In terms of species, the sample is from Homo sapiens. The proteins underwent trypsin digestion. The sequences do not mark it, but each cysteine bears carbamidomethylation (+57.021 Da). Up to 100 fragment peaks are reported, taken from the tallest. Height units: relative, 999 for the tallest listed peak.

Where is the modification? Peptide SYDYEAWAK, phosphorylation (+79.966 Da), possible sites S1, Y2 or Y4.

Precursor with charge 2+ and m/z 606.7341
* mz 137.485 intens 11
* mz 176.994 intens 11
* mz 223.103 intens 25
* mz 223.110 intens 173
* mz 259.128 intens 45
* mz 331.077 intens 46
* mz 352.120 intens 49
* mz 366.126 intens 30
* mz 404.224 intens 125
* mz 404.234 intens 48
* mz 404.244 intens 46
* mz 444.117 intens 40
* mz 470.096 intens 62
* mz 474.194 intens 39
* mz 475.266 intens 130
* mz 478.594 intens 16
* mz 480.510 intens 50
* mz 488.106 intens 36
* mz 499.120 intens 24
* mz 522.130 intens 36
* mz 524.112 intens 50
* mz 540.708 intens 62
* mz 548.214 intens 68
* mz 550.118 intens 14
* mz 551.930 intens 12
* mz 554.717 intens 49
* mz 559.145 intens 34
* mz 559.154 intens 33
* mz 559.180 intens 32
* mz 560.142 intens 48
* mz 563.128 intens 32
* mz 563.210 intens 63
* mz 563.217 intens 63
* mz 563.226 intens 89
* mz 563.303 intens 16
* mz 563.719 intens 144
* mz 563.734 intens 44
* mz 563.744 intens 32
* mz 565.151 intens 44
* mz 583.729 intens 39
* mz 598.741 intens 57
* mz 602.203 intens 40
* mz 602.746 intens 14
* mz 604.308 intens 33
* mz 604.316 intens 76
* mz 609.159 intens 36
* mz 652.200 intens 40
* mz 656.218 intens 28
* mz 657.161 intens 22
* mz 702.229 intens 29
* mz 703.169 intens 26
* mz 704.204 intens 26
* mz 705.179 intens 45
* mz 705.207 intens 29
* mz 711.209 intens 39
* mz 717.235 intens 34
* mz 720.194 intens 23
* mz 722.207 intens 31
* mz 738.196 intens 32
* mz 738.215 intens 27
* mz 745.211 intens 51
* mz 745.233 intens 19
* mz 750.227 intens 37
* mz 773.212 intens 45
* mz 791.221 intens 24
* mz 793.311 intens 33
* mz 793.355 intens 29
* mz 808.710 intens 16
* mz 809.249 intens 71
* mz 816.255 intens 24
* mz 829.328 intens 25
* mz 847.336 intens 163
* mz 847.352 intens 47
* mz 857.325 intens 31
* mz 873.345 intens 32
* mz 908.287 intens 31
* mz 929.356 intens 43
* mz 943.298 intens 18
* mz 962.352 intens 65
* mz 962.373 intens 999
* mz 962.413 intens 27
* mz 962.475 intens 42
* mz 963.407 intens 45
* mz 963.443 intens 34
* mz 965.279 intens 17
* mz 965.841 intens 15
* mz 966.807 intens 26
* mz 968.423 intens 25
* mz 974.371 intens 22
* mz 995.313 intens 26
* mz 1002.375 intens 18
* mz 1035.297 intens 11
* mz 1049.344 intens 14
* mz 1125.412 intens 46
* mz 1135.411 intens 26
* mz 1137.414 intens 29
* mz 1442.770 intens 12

Placement on Y4 fits b3 at 366.126, y6 at 847.336 and y7 at 962.373; placement on Y2 does not. Localization to Y4 is in line with y8^2 at 563.217, y6 at 847.336 and y7 at 962.373; localization to S1 is not. The modification is on Y4: SYDY[Phospho]EAWAK.

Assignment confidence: secure
Assignments: 223.110 a2 | 366.126 b3 | 404.234 y3 | 444.117 int(Y[Phospho]EA) | 470.096 int(DY[Phospho]E-18) | 475.266 y4 | 488.106 int(DY[Phospho]E) | 522.130 int(YDY[Phospho]) | 559.145 int(DY[Phospho]EA) | 563.217 y8^2 | 604.308 y5 | 609.159 b4 | 720.194 b5-18 | 738.196 b5 | 791.221 b6-18 | 809.249 b6 | 829.328 y6-18 | 847.336 y6 | 962.373 y7 | 995.313 b7 | 1125.412 y8